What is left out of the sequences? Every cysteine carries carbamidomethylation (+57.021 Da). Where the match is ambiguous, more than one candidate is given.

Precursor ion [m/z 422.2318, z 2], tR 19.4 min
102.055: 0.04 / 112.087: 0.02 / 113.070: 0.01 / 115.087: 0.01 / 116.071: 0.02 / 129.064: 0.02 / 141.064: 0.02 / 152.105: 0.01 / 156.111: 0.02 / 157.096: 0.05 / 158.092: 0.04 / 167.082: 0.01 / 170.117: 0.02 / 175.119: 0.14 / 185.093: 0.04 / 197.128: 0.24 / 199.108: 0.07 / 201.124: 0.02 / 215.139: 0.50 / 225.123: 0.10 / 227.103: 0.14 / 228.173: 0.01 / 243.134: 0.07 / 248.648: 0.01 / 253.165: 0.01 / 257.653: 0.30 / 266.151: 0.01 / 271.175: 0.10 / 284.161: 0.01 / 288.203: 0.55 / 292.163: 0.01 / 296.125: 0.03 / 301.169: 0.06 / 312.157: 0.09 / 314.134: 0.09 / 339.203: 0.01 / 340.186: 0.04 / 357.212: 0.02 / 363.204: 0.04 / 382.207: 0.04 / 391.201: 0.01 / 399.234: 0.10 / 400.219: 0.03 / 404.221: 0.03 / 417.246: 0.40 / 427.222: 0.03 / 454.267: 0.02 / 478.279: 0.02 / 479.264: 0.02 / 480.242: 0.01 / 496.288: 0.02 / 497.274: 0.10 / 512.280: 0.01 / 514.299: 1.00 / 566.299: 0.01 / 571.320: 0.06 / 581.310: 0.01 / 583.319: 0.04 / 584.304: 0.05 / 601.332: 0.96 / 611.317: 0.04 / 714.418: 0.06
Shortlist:
1) ELSPELR, probability 0.99
Theoretical neutral mass: 842.4498 Da | Share of listed intensity explained: 87% | Bond coverage: 6 of 6 | Species: Oryctolagus cuniculus | Precursor neutral mass: 842.449 Da
Interpreted peaks:
102.06: a1
112.09: immonium R-17
157.10: internal-SP-28
158.09: y1-17
167.08: internal-SP-18
175.12: y1
185.09: internal-SP
199.11: internal-PE-28
201.12: internal-LS
215.14: a2
225.12: b2-18
227.10: internal-PE
243.13: b2
248.65: y4-18^2+
257.65: y4^2+
271.18: y2-17
288.20: y2
292.16: y5-18^2+
296.13: internal-SPE-18
301.17: y5^2+
312.16: b3-18
314.13: internal-SPE
340.19: internal-PEL
399.23: y3-18
400.22: y3-17
417.25: y3
427.22: b4
496.29: y4-18
497.27: y4-17
514.30: y4
583.32: y5-18
584.30: y5-17
601.33: y5
714.42: y6

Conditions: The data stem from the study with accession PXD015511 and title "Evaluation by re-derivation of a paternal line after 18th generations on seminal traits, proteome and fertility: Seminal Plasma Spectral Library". The material is from Oryctolagus cuniculus. The sample: strain: paternal line R; material: seminal plasma; extract: 1D SDS-PAGE gel slices, in-gel trypsin digest. Proteolytic enzyme: trypsin. What were the spectra measured on? TripleTOF 5600.